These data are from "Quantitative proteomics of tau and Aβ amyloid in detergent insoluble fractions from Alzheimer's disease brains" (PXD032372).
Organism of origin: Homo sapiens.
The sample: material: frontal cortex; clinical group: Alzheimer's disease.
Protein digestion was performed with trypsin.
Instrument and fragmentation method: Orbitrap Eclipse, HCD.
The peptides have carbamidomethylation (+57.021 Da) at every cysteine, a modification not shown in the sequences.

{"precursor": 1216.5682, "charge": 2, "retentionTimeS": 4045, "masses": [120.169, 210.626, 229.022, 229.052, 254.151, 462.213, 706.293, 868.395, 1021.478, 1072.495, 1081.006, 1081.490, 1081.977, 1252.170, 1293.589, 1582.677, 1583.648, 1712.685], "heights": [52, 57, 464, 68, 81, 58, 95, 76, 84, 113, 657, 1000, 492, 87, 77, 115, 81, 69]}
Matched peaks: y4 = 462.213; y6 +ED = 706.293; y9 +TTI = 1021.478; y12 +SAN = 1293.589; y15 +SSD = 1582.677; y21^2+ = 1081.006; y21-NH3^2+ = 1072.495; b3-H2O = 254.151
Top candidate: GTLPPAALESSDSANTTIEDEDAK
Estimated confidence: 0.90
Not ruled out: none close
Modifications: none; Monoisotopic mass: 2431.1238 Da; Cleavages seen: 6 of 23; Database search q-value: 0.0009; Source protein: Isoform 2 of Calcium/calmodulin-dependent protein kinase type II subunit beta (CAMK2B, Q13554-3); Residues: 346-369; Organism: Homo sapiens; Order taken from the database: G1-L3, P4-E9, S10-D12, S13-N15, T16-I18, E19-D20, E21-K24